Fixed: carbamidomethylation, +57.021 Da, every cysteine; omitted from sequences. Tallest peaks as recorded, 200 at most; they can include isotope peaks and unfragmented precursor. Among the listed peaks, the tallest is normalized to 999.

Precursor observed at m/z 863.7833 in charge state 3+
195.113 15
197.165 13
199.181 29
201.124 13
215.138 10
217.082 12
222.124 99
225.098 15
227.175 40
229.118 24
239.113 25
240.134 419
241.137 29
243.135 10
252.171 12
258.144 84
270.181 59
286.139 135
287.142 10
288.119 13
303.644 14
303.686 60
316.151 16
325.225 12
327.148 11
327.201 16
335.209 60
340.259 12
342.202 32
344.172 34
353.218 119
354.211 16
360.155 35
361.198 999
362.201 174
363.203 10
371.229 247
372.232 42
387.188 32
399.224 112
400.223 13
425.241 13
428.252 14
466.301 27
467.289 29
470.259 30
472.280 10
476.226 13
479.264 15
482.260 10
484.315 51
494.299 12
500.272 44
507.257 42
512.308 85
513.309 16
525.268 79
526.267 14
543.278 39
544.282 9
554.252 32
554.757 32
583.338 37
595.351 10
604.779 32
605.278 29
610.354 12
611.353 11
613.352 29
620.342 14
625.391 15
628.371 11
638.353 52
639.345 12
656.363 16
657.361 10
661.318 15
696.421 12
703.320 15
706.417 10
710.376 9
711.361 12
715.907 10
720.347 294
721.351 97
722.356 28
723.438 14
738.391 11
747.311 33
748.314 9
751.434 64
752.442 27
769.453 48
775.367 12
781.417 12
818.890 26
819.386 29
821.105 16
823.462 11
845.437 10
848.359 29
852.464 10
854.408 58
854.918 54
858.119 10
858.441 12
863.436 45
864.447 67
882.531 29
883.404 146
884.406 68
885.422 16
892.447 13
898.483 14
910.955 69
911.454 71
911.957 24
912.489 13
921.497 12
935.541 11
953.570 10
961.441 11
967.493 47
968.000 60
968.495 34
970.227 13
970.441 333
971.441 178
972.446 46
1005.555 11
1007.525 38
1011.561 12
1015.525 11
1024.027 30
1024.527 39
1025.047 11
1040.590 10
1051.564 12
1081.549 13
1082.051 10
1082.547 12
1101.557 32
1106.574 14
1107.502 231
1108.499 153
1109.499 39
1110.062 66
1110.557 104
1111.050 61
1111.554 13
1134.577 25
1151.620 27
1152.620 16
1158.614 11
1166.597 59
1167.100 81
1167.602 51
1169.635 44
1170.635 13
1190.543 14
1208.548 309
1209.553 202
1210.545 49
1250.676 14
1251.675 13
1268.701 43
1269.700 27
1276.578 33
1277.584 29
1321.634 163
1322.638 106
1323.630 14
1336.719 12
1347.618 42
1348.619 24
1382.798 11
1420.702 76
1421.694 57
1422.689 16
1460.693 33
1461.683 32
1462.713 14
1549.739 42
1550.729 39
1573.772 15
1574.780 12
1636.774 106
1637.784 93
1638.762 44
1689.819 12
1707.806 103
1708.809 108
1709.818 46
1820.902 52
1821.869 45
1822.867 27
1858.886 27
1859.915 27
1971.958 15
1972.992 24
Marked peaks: 361.198 = y2 | 476.226 = y3 | 720.347 = y5 | 883.404 = y6 | 970.441 = y7 | 1107.502 = y8 | 554.252 = y8(2+) | 1208.548 = y9 | 604.779 = y9(2+) | 1321.634 = y10 | 661.318 = y10(2+) | 1420.702 = y11 | 1549.739 = y12 | 775.367 = y12(2+) | 1636.774 = y13 | 818.890 = y13(2+) | 1707.806 = y14 | 854.408 = y14(2+) | 1820.902 = y15 | 910.955 = y15(2+) | 967.493 = y16(2+) | 1024.027 = y17(2+) | 1081.549 = y18(2+) | 1110.062 = y19(2+) | 1166.597 = y20(2+) | 258.144 = b2 | 371.229 = b3 | 428.252 = b4 | 543.278 = b5 | 656.363 = b6 | 769.453 = b7 | 882.531 = b8 | 953.570 = b9 | 1040.590 = b10 | 1169.635 = b11 | 1268.701 = b12 | 344.172 = y2-NH3 | 703.320 = y5-NH3 | 1190.543 = y9-H2O | 1689.819 = y14-H2O | 1015.525 = y17-NH3(2+) | 1101.557 = y19-NH3(2+) | 240.134 = b2-H2O | 353.218 = b3-H2O | 525.268 = b5-H2O | 638.353 = b6-H2O | 751.434 = b7-H2O | 1151.620 = b11-H2O | 1106.574 = b20-NH3(2+) | 628.371 = a6 | 199.181 = int(LL-CO) | 201.124 = int(DL-CO) | 215.138 = int(IT) | 217.082 = int(SE) | 225.098 = int(HS) | 227.175 = int(LL) | 229.118 = int(DL) | 239.113 = int(TH) | 286.139 = int(LGD) | 288.119 = int(ASE) | 316.151 = int(SEV) | 340.259 = int(LLL) | 342.202 = int(DLL) | 360.155 = int(PFD) | 387.188 = int(ASEV) | 399.224 = int(LGDL) | 241.137 = b2-H2O+i | 287.142 = int(LGD)+i | 362.201 = y2+i | 363.203 = y2+2i | 372.232 = b3+i | 526.267 = b5-H2O+i | 544.282 = b5+i | 554.757 = y8(2+)+i | 605.278 = y9(2+)+i | 657.361 = b6+i | 721.351 = y5+i | 722.356 = y5+2i | 752.442 = b7-H2O+i | 819.386 = y13(2+)+i | 884.406 = y6+i | 911.454 = y15(2+)+i | 911.957 = y15(2+)+2i | 968.000 = y16(2+)+i | 968.495 = y16(2+)+2i | 971.441 = y7+i | 972.446 = y7+2i | 1024.527 = y17(2+)+i | 1082.051 = y18(2+)+i | 1082.547 = y18(2+)+2i | 1108.499 = y8+i | 1109.499 = y8+2i | 1110.557 = y19(2+)+i | 1111.050 = y19(2+)+2i | 1111.554 = y19(2+)+3i | 1152.620 = b11-H2O+i | 1167.100 = y20(2+)+i | 1167.602 = y20(2+)+2i | 1170.635 = b11+i | 1209.553 = y9+i | 1269.700 = b12+i | 1322.638 = y10+i | 1323.630 = y10+2i | 1421.694 = y11+i | 1422.689 = y11+2i | 1550.729 = y12+i | 1637.784 = y13+i | 1708.809 = y14+i | 1709.818 = y14+2i
Best match: EKLGDLLLASEVITHSYPFDWR 0.99
Precursor mass error: +0.2 ppm; Cleavages seen: 18 of 21; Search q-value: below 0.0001; Measured neutral mass: 2588.328 Da

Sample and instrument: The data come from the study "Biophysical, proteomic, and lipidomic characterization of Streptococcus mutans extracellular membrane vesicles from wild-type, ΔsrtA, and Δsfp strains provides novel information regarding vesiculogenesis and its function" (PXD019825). The sample comes from Streptococcus mutans serotype C. Experimental condition: material: cytoplasmic membrane; medium: Terleckyj defined medium; genotype: wild type. For digestion, trypsin was used. Which instrument? Q Exactive HF.